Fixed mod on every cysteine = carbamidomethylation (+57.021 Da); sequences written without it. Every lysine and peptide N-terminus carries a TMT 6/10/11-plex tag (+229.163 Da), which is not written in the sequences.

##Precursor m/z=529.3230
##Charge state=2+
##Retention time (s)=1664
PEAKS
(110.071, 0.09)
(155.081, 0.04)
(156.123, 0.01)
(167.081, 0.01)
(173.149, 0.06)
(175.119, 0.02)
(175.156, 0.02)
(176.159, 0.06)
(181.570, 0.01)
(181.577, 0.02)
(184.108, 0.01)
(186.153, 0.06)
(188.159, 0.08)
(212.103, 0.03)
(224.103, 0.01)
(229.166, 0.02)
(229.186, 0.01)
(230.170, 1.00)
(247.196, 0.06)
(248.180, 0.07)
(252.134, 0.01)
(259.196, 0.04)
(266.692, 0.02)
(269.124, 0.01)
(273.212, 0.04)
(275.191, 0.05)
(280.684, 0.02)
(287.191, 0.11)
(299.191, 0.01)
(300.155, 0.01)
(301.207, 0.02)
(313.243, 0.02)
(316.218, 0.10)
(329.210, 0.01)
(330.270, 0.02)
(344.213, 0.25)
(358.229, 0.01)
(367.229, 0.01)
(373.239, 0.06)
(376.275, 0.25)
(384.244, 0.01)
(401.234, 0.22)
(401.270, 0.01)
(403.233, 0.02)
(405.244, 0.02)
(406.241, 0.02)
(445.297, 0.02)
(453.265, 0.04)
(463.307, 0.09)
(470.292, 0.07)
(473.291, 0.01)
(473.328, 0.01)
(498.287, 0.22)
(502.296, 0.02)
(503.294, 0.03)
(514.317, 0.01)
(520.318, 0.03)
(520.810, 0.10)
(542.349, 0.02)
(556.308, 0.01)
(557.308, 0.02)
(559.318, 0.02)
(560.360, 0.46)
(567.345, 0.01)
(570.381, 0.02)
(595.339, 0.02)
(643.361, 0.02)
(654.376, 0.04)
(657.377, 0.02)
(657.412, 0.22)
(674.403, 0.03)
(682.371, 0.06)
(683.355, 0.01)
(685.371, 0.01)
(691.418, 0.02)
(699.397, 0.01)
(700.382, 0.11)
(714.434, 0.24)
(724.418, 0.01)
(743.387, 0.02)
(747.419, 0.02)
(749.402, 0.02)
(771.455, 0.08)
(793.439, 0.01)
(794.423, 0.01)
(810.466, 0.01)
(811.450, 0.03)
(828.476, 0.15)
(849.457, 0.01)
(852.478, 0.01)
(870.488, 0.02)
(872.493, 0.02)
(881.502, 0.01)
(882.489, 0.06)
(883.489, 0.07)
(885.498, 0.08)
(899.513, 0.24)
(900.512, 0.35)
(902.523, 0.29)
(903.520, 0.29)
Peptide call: GGGPPSK
How sure: 99%
Modified residues: only the fixed ones; Formula: C41[13C]8H82N10[15N]2O13; Theoretical neutral mass: 1056.6333 Da; Mass error: -1.8 ppm; Backbone bonds with an ion: 6 of 6; Source protein: N-terminal kinase-like protein (Scyl1, Q9EQC5); Position in protein: 170-176; Precursor neutral mass: 1056.631 Da; Peptide ends: one end was not made by the enzyme; Order not shown by the fragments: none
Explained peaks: 376.275 y1, 463.307 y2, 560.360 y3, 657.412 y4, 329.210 y4++, 714.434 y5, 771.455 y6, 287.191 b1, 344.213 b2, 401.234 b3, 498.287 b4, 595.339 b5, 682.371 b6, 445.297 y2-H2O, 542.349 y3-H2O, 259.196 a1, 316.218 a2, 373.239 a3, 470.292 a4, 567.345 a5, 654.376 a6, 520.318 parent-H2O++, 520.810 parent-NH3++, 212.103 internal GGP, 252.134 internal GPP, 230.170 whole tag

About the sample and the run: The sample material stems from Mus musculus. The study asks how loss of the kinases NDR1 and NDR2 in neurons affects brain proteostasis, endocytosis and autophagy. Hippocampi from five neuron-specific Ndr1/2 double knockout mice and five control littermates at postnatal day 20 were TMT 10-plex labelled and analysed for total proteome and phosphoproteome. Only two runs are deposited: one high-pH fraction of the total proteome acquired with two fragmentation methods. Hippocampus lysis, trypsin digestion, TMT 10-plex labelling, pooling, C18 cleanup, sequential TiO2/Fe-NTA phosphoenrichment (flow-through for total proteome), high-pH reversed-phase fractionation; DDA on Orbitrap Eclipse with HCD MS2 or SPS MS3. Sample details: strain: C57BL/6J background; material: hippocampus; time: postnatal day 20; extract: total proteome (phospho-enrichment flow-through), high-pH reversed-phase fraction; tmt mix: 5 control and 5 Ndr1/2 double knockout hippocampi; fraction: high-pH fraction 4. Enzymatic digestion was performed using trypsin. Mass spectrometer: Orbitrap Eclipse. Fragmentation method: HCD.